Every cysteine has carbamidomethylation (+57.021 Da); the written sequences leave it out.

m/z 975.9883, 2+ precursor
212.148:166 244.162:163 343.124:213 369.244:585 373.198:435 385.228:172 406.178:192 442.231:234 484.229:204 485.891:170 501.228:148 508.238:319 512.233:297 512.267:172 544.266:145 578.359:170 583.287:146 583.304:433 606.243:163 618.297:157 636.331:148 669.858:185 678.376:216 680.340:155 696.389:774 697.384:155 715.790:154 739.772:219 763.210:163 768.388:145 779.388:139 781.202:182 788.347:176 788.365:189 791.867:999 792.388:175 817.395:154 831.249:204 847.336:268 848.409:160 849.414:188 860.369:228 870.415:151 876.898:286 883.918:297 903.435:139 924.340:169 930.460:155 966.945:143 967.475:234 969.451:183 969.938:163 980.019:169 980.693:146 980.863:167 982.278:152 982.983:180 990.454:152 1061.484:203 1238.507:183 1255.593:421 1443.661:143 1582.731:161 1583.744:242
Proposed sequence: LAALPETPPAIDW(+31.99)AYYK
Confidence in the match: 35%
Peak labels: y4 = 544.266, y7 +IDW(+31.99) = 990.454, y8 +A = 1061.484, y10 +PP = 1255.593, y13 +PET = 1582.731, y13^2+ = 791.867, y14^2+ +L = 848.409, y15^2+ +A = 883.918, b4 = 369.244, b7 +PET = 696.389, b7-H2O = 678.376, precursor-NH3^2+ = 967.475, y13 13C = 1583.744

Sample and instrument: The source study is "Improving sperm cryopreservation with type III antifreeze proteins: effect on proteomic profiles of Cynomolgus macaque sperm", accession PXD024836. Proteins were cut into peptides with trypsin. Spectra were acquired on timsTOF Pro.